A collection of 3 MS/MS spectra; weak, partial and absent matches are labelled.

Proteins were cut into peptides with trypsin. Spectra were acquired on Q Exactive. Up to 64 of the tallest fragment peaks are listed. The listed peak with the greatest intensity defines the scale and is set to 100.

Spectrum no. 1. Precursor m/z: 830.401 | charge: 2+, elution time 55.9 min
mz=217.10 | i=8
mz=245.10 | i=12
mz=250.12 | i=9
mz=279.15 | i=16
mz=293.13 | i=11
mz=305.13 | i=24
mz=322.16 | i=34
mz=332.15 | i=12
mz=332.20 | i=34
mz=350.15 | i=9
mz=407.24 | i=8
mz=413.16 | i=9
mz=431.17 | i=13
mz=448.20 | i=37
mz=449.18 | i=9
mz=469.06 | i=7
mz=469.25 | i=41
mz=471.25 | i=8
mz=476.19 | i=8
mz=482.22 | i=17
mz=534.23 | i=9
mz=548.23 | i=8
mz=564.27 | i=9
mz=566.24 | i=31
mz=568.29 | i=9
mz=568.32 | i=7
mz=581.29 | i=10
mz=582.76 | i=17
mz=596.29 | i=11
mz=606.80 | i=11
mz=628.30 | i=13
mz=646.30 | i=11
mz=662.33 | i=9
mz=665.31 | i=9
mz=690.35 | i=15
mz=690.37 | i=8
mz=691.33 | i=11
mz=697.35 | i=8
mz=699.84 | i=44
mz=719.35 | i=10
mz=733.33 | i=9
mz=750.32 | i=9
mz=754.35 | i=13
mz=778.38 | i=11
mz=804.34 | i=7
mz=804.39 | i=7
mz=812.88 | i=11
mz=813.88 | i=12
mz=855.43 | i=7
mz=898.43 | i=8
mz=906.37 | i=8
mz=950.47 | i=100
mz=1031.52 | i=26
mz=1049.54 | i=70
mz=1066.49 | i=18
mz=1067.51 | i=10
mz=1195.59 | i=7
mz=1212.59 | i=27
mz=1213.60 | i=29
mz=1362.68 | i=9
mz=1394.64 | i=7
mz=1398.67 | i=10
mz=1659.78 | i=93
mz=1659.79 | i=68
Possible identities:
* FNWYVD(-18.01)GVEVHNAK (prob. 0.80)
* FNWYVDGVE(-18.01)VHNAK (prob. 0.05)
* another sequence or form (prob. 0.15)
Peak annotations, assuming the first: 332.20 [y3], 469.25 [y4], 568.32 [y5], 697.35 [y6], 950.47 [y9], 1049.54 [y10], 1212.59 [y11], 606.80 [y11++], 1398.67 [y12], 699.84 [y12++], 448.20 [b3], 1031.52 [y10-H2O], 1195.59 [y11-NH3], 691.33 [y12-NH3++], 245.10 [b2-NH3], 431.17 [b3-NH3], 1659.79 [p], 1213.60 [y11 M+1]

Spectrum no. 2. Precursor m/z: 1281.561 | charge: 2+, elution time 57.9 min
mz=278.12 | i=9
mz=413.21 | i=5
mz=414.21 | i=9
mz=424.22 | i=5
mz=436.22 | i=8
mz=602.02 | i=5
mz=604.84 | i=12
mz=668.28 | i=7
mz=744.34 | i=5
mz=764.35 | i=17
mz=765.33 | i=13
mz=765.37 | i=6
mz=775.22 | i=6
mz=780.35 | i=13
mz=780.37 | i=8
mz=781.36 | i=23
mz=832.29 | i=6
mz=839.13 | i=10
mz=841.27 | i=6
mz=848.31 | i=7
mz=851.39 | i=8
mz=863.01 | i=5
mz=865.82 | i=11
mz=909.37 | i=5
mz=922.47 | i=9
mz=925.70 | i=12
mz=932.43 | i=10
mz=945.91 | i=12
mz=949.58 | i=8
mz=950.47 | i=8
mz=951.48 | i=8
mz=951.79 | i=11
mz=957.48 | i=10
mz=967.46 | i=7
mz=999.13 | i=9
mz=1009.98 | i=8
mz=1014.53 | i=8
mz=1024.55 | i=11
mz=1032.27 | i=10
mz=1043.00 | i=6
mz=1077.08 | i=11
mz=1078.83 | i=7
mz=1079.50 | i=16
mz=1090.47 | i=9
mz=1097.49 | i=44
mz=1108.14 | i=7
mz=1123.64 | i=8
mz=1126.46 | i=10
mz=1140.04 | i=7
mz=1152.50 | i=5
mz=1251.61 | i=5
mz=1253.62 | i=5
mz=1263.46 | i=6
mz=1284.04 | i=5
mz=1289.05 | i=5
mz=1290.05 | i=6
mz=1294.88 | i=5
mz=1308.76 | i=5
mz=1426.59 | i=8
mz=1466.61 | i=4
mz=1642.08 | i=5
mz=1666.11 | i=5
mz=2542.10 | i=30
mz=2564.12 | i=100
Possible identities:
* GFYPSDISVEWESNGQPEN(+0.98)NYK with an M+1 precursor (prob. 0.55)
* another sequence or form (prob. 0.45)
Peak annotations: 424.22 [y3], 668.28 [y5], 765.33 [y6], 1466.61 [y12], 1097.49 [y19++], 780.35 [b7], 781.36 [b7 M+1]

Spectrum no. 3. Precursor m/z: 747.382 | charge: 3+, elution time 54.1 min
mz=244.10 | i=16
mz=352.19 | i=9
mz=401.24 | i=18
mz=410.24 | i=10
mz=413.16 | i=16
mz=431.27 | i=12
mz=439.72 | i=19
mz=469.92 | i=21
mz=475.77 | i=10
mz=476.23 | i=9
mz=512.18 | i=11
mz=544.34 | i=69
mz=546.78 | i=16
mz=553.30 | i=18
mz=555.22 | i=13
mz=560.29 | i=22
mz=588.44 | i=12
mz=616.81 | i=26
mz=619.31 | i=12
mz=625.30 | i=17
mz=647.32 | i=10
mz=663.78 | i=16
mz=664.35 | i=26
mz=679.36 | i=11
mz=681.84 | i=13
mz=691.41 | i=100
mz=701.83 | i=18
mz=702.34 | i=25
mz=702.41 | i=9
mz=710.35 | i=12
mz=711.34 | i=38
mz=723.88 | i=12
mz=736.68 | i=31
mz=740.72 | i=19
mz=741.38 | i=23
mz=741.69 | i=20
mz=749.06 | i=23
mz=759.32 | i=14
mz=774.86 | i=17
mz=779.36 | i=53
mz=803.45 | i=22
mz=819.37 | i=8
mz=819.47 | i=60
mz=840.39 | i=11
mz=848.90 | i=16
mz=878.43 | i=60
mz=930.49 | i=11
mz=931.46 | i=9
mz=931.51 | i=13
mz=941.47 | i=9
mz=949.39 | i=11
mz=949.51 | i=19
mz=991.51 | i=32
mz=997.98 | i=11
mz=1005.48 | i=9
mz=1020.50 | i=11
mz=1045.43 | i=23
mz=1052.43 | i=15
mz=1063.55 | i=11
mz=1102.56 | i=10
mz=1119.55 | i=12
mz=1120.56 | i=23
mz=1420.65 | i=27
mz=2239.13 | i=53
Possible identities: no peptide assigned